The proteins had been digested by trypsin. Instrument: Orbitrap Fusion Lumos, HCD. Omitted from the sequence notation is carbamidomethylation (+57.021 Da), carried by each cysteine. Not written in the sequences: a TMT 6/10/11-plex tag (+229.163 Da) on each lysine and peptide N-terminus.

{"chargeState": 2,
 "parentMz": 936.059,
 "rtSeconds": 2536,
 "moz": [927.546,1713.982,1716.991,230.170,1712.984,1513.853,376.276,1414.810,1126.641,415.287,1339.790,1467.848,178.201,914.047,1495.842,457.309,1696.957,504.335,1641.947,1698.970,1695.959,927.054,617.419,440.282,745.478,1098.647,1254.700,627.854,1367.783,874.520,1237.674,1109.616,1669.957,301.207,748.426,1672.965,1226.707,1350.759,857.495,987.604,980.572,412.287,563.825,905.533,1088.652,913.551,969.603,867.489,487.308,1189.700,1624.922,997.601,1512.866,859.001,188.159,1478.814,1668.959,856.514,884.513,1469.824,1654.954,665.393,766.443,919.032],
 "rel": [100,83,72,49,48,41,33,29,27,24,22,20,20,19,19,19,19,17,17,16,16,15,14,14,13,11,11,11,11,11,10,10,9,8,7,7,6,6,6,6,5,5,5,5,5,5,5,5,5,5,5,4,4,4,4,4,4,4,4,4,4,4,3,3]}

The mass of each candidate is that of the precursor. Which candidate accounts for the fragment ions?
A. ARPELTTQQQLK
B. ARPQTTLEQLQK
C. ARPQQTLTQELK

Best fit: B
Matched b and y ions stand at 12 for A, 20 for B and 7 for C.

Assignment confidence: 99%
Labelled peaks:
- 376.28: y1
- 504.34: y2
- 617.42: y3
- 745.48: y4
- 874.52: y5
- 987.60: y6
- 1088.65: y7
- 1189.70: y8
- 1414.81: y10
- 301.21: b1
- 457.31: b2
- 884.51: b6
- 997.60: b7
- 1126.64: b8
- 563.83: b8^2
- 1254.70: b9
- 627.85: b9^2
- 1367.78: b10
- 1495.84: b11
- 748.43: b11^2
- 487.31: y2-17
- 856.51: y5-18
- 857.50: y5-17
- 440.28: b2-17
- 665.39: b4-17
- 766.44: b5-17
- 867.49: b6-17
- 980.57: b7-17
- 1109.62: b8-17
- 1237.67: b9-17
- 1350.76: b10-17
- 1478.81: b11-17
- 969.60: a7
- 1098.65: a8
- 1226.71: a9
- 1339.79: a10
- 1467.85: a11
- 927.05: parent-18^2
- 927.55: parent-17^2
- 230.17: intact tag